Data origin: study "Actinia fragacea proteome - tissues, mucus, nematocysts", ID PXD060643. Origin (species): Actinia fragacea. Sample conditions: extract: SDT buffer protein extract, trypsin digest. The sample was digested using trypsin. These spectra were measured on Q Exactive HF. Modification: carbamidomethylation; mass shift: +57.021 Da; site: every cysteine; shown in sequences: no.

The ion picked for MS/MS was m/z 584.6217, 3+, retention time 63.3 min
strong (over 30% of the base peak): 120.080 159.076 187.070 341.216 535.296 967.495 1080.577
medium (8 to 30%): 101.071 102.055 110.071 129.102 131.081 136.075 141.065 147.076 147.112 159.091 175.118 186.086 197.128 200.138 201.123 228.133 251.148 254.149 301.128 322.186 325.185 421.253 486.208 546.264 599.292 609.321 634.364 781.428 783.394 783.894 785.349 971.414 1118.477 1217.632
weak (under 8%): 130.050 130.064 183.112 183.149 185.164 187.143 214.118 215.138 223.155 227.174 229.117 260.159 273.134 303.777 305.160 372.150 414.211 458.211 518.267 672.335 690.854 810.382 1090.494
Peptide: DAGQYHLGEFVNVFR
Match confidence: firm, 99%
Calculated monoisotopic mass: 1750.8427 Da
Source protein: DNA damage-binding protein 1-like (LOC116287078, A0A6P8HA27)
Protein positions: 1004-1018
Observed mass: 1750.843 Da
Specificity: one end was not made by the enzyme
Stretches of unproven order: D1-A2, G3-Q4, G8-E9
Ion assignments:
  101.071 imm(Q)
  102.055 imm(E)
  110.071 imm(H)
  120.080 imm(F)
  136.075 imm(Y)
  159.076 a(2)
  175.118 y(1)
  186.086 internal-GQ
  187.070 b(2)
  214.118 internal-VN
  223.155 internal-HL-CO
  251.148 internal-HL
  273.134 internal-YH-CO
  301.128 internal-YH
  305.160 y(2)-NH3
  322.186 y(2)
  372.150 b(4)
  414.211 internal-YHL
  421.253 y(3)
  486.208 b(9)++
  518.267 y(4)-NH3
  535.296 y(4)
  609.321 y(10)++
  634.364 y(5)
  690.854 y(11)++
  781.428 y(6)
  783.394 y(13)++
  783.894 y(13)++ 13C
  785.349 b(7)
  967.495 y(8)
  971.414 b(9)
  1080.577 y(9)
  1090.494 a(10)
  1118.477 b(10)
  1217.632 y(10)